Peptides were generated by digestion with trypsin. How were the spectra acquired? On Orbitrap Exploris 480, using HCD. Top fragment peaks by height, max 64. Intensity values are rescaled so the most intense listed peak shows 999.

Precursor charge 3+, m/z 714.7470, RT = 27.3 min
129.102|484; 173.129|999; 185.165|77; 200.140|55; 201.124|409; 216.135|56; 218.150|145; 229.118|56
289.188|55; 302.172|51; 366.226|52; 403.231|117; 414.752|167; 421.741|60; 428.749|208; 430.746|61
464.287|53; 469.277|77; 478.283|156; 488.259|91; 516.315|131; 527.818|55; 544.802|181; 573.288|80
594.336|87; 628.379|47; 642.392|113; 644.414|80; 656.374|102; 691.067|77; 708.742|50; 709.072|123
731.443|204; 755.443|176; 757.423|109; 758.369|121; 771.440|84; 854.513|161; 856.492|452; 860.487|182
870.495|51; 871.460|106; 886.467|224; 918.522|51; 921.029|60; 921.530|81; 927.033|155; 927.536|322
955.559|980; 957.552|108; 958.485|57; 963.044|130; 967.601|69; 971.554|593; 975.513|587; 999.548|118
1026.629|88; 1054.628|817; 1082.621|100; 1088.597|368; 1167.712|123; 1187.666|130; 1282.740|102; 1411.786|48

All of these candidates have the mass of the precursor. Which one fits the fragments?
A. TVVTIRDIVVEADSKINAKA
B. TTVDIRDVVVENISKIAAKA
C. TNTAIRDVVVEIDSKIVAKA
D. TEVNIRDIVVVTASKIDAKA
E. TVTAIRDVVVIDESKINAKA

E (TVTAIRDVVVIDESKINAKA). Tally of matched b and y ions: 13 for A, 7 for B, 6 for C, 4 for D and 32 for E.

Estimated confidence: very high, 99%
Annotated peaks:
m/z 173.129: a2
m/z 200.140: y2-H2O
m/z 201.124: b2
m/z 216.135: internal SK
m/z 218.150: y2
m/z 229.118: internal ID
m/z 289.188: y3
m/z 302.172: b3
m/z 366.226: y7 2+
m/z 403.231: y4
m/z 421.741: y8-H2O 2+
m/z 428.749: b8 2+
m/z 430.746: y8 2+
m/z 469.277: b9-H2O 2+
m/z 478.283: b9 2+
m/z 488.259: y9 2+
m/z 516.315: y5
m/z 527.818: b10 2+
m/z 544.802: y10 2+
m/z 594.336: y11 2+
m/z 642.392: b6
m/z 644.414: y6
m/z 708.742: p-H2O 3+
m/z 709.072: p-NH3 3+
m/z 731.443: y7
m/z 757.423: b7
m/z 856.492: b8
m/z 860.487: y8
m/z 870.495: b16 2+
m/z 918.522: b17-H2O 2+
m/z 921.029: y17 2+
m/z 921.530: y17 2+ isotope
m/z 955.559: b9
m/z 958.485: y9-NH3
m/z 963.044: b18 2+
m/z 971.554: y18 2+
m/z 975.513: y9
m/z 1026.629: a10
m/z 1054.628: b10
m/z 1088.597: y10
m/z 1167.712: b11
m/z 1187.666: y11
m/z 1282.740: b12
m/z 1411.786: b13